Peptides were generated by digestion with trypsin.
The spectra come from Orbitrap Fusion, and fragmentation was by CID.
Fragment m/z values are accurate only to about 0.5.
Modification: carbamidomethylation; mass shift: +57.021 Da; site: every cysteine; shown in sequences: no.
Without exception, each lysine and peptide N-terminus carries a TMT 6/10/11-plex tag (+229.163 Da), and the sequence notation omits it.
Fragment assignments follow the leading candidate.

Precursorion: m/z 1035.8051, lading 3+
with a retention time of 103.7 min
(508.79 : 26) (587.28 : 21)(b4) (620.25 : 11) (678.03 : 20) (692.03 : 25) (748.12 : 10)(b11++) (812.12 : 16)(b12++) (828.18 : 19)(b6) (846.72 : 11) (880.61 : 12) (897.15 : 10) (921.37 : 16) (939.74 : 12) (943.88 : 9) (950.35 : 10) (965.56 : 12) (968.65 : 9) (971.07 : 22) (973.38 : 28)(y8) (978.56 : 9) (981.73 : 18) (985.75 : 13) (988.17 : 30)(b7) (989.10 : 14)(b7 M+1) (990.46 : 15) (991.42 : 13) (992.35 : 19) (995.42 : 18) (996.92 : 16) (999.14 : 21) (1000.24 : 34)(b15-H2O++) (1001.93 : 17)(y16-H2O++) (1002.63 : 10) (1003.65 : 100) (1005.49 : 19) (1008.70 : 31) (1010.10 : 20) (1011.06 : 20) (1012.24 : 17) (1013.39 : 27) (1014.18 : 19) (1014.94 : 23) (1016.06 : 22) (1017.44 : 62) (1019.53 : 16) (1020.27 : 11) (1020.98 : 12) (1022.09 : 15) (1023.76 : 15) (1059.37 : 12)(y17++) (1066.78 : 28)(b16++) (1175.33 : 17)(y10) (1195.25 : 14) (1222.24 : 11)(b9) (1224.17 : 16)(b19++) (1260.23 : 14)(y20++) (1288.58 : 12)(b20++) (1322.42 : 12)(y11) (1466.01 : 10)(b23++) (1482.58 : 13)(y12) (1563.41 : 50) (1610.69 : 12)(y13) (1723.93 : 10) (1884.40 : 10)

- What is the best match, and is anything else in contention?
  * GQGDLQCPHCLQCFSDEQGEELLR | 99%

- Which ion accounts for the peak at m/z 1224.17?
  The peak at m/z 1224.17 belongs to b19++, i.e. the first 19 residues (GQGDLQCPHCLQCFSDEQG), charge 2+.